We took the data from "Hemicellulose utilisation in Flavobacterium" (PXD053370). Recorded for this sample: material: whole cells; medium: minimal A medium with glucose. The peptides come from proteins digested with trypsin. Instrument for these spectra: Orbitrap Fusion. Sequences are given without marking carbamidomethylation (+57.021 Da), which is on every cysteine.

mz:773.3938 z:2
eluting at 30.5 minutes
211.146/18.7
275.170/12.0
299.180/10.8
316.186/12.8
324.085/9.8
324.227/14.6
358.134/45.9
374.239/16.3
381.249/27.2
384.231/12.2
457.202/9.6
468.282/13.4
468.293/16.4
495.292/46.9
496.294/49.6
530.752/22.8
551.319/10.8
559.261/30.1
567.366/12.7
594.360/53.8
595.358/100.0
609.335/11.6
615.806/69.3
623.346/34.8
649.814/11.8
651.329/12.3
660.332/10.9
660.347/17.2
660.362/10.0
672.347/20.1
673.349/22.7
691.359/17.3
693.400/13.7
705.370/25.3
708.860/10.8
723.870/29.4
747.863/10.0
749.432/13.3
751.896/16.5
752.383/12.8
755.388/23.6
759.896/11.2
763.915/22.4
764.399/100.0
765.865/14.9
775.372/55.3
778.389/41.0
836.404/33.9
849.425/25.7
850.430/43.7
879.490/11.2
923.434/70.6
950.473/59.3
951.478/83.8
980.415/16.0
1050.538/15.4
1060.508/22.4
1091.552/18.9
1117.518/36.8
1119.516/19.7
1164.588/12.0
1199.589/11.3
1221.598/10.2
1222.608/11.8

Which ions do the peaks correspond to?
316.186 → b3
468.282 → b5-H2O
530.752 → y10++
559.261 → y11++
615.806 → y12++
623.346 → b6
672.347 → y13++
705.370 → y7
764.399 → p-H2O++
836.404 → y8
923.434 → y9
1060.508 → y10
1117.518 → y11
1199.589 → b12

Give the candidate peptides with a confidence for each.
TTILGHSMGGMLATR [99%]

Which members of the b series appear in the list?
b3, b6 and b12.

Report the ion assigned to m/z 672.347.
m/z 672.347 is labelled y13++, which refers to the last 13 residues (ILGHSMGGMLATR), charge 2+.

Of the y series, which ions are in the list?
y7, y8, y9, y10, y11, y12 and y13.